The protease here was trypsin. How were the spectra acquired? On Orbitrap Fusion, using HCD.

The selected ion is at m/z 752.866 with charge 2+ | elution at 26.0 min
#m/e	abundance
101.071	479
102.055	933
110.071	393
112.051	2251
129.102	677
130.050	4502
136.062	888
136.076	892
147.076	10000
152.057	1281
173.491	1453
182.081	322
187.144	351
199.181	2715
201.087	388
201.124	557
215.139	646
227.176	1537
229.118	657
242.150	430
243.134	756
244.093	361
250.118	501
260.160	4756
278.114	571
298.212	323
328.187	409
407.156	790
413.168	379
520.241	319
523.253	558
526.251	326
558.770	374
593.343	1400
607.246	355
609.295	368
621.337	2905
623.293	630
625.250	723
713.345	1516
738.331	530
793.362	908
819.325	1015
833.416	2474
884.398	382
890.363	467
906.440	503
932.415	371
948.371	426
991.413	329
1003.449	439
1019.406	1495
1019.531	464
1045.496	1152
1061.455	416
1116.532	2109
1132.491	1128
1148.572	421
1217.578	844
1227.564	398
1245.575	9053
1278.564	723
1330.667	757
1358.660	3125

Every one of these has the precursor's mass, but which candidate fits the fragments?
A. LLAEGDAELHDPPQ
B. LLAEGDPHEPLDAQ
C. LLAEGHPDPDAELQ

C = LLAEGHPDPDAELQ. Count the b and y ions that match: 6 for A, 7 for B and 15 for C.

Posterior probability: 0.99
Assignments: 101.071: Imm-Q | 102.055: Imm-E | 110.071: Imm-H | 130.050: y1-17 | 147.076: y1 | 199.181: a2 | 201.087: int AE | 227.176: b2 | 242.150: y2-18 | 243.134: y2-17 | 260.160: y2 | 298.212: b3 | 413.168: int PDAE | 523.253: b10^2 | 526.251: int PDAEL | 558.770: b11^2 | 593.343: a6 | 621.337: b6 | 623.293: b12^2 | 625.250: int PDPDAE | 833.416: b8 | 884.398: y8 | 1003.449: y9-18 | 1045.496: b10 | 1061.455: y10-17 | 1116.532: b11 | 1217.578: a12 | 1227.564: b12-18 | 1245.575: b12 | 1278.564: y12 | 1330.667: a13 | 1358.660: b13